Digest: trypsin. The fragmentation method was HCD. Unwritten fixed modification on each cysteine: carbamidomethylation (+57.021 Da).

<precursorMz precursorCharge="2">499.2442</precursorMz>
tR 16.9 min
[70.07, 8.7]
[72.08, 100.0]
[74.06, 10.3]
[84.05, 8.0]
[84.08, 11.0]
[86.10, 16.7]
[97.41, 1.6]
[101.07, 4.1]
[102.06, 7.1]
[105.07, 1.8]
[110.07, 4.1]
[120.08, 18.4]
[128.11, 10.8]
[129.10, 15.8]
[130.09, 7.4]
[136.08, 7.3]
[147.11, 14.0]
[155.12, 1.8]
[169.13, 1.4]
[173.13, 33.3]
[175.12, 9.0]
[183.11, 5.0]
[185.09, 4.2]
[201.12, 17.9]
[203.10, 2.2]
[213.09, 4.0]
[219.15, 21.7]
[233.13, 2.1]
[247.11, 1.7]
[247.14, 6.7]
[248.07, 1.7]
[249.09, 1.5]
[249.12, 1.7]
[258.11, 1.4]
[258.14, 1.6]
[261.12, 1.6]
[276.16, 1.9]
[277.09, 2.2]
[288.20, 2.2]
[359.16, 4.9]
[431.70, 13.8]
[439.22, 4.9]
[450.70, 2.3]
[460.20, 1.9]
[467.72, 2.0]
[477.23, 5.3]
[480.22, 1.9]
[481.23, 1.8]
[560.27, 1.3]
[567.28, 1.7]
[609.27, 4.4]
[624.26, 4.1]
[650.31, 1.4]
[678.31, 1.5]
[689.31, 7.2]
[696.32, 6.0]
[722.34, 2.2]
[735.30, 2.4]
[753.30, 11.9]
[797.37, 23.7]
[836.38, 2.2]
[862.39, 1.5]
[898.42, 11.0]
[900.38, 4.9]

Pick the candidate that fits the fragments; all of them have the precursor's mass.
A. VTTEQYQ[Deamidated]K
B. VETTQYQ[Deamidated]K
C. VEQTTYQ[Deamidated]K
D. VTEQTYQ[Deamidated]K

Answer: A (VTTEQYQ[Deamidated]K). In terms of matched b and y ions, the counts are 9 for A, 6 for B, 5 for C and 7 for D.

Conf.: almost certain
Peak assignments: 72.08 = V immonium, 74.06 = T immonium, 84.05 = E-H2O immonium, 84.08 = K-NH3 immonium, 101.07 = Q immonium, 102.06 = E immonium, 129.10 = y1-H2O, 130.09 = y1-NH3, 136.08 = Y immonium, 147.11 = y1, 173.13 = a2, 183.11 = b2-H2O, 185.09 = internal-TT-H2O, 201.12 = b2, 203.10 = internal-TT, 258.11 = internal-EQ, 258.14 = y2-H2O, 276.16 = y2, 359.16 = internal-TEQ, 439.22 = y3, 460.20 = internal-TTEQ, 567.28 = y4, 678.31 = y5-H2O, 696.32 = y5, 722.34 = b6, 797.37 = y6, 898.42 = y7